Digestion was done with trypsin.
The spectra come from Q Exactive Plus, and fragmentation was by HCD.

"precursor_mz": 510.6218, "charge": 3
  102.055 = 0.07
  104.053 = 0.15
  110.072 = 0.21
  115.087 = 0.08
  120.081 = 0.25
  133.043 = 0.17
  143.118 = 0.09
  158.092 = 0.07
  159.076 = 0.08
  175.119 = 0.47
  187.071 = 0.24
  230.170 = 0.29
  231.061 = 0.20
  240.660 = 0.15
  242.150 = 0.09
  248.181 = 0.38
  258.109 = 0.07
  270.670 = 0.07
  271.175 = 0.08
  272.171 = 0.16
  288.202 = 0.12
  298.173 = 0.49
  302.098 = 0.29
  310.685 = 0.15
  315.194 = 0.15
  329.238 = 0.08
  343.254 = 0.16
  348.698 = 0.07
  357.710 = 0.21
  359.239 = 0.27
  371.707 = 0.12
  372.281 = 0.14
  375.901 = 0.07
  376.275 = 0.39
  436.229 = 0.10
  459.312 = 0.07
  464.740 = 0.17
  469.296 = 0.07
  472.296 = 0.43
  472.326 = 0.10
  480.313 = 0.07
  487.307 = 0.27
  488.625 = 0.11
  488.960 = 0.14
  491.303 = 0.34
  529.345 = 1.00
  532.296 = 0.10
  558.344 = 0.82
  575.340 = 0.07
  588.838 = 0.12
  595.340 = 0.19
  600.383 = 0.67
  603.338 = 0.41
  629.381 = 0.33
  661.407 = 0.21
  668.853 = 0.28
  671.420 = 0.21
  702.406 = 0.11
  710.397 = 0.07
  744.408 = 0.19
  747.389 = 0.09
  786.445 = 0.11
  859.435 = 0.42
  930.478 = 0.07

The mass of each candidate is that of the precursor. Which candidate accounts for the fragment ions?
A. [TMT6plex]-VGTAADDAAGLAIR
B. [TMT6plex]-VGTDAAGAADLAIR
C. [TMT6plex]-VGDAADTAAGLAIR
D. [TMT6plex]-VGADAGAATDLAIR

A, i.e. [TMT6plex]-VGTAADDAAGLAIR. b and y ions with a match: 15 for A, 8 for B, 10 for C and 5 for D.

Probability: 0.99
Labelled peaks:
- y1-NH3, 158.092
- int. GT, 159.076
- y1, 175.119
- int. AD, 187.071
- tag ion, 230.170
- int. DD, 231.061
- int. AGL, 242.150
- int. AAD, 258.109
- y2-NH3, 271.175
- y2, 288.202
- int. ADD, 302.098
- b1, 329.238
- y3, 359.239
- a3, 459.312
- b3-H2O, 469.296
- y4, 472.326
- b3, 487.307
- y5, 529.345
- b4, 558.344
- y6, 600.383
- b5, 629.381
- y7, 671.420
- b6, 744.408
- y8, 786.445
- b7, 859.435
- b8, 930.478